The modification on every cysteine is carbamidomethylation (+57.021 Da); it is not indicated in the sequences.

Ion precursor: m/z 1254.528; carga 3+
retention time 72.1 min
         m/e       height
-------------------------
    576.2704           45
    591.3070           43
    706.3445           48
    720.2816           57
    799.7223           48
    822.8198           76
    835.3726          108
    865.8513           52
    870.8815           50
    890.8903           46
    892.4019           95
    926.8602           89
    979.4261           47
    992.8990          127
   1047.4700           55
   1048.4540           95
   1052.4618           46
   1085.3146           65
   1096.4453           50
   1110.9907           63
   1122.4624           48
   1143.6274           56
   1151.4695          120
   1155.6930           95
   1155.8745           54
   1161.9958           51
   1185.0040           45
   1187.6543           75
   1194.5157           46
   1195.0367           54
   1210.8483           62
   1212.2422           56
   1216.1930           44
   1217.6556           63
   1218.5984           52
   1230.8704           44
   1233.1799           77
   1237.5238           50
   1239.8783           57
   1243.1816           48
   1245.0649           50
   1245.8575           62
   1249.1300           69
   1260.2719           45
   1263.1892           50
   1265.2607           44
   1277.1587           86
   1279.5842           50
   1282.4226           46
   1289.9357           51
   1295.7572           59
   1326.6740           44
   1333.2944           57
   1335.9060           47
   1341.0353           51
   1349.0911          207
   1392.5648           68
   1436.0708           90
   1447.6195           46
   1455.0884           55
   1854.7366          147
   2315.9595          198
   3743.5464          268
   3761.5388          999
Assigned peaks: 591.3070 = b_6+, 706.3445 = b_7+, 720.2816 = y_13++, 835.3726 = y_7+, 892.4019 = y_8+, 979.4261 = y_9+, 1048.4540 = y_20++, 1151.4695 = y_11+, 1185.0040 = y_23-H2O++, 1233.1799 = precursor-CH4SO+++, 1854.7366 = y_18+, 2315.9595 = y_22+, 3761.5388 = precursor+
Peptide: VYGSAIDNTM[Oxidation]FCAGYLQGGVDSCQGDSGGPLM[Oxidation]CNK (confidence 90%)
Modifications: oxidation on M10 and oxidation on M32 | Monoisotopic mass: 3760.5572 Da | Cleavages seen: 10 of 34 | Measured neutral mass: 3760.562 Da

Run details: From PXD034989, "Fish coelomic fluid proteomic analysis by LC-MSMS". The proteins underwent trypsin digestion. Mass spectrometer used: timsTOF Pro.